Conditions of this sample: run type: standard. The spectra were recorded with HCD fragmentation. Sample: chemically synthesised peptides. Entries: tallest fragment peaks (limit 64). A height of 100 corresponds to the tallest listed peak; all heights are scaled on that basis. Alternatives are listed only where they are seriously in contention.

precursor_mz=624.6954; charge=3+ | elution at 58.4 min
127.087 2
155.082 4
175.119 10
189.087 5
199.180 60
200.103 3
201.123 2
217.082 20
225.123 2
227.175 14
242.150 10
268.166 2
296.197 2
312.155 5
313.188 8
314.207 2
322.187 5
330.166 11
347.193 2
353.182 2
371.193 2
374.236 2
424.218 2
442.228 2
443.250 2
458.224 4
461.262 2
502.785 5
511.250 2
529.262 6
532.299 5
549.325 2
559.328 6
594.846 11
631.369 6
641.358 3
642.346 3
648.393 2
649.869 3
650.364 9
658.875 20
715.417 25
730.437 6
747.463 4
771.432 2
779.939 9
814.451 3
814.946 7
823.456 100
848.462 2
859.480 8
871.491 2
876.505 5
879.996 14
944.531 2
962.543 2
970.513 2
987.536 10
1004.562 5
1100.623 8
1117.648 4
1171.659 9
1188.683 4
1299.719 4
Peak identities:
175.12: y1 +R
322.19: y2 +F
549.33: y4 +AR
648.39: y5 +V
747.46: y6 +V
374.24: y6++
876.51: y7 +E
1004.56: y8 +Q
502.79: y8++
1117.65: y9 +L
559.33: y9++
1188.68: y10 +A
594.85: y10++
658.88: y11++ +Q
715.42: y12++ +I
779.94: y13++ +E
823.46: y14++ +S
880.00: y15++ +I
227.18: b2 +II
314.21: b3 +S
443.25: b4 +E
461.26: y3-NH3
532.30: y4-NH3
631.37: y5-NH3
730.44: y6-NH3
859.48: y7-NH3
987.54: y8-NH3
1100.62: y9-NH3
1171.66: y10-NH3
1299.72: y11-NH3
649.87: y11-H2O++
650.36: y11-NH3++
771.43: y13-NH3++
814.45: y14-H2O++
814.95: y14-NH3++
871.49: y15-NH3++
296.20: b3-H2O
199.18: a2
189.09: internal SE-CO
200.10: internal QA
201.12: internal IS
217.08: internal SE
242.15: internal IQ
312.16: internal ISE-H2O
313.19: internal IQA
330.17: internal ISE
353.18: internal EIQ-H2O
371.19: internal EIQ
442.23: internal EIQA
458.22: internal SEIQ
ID: IISEIQALQEVVARFR (99%)
Elemental formula: C84H142N24O24
Monoisotopic mass: 1871.0629 Da
Precursor mass error: +0.8 ppm
Backbone bonds with an ion: 14 of 15
Precursor neutral mass: 1871.064 Da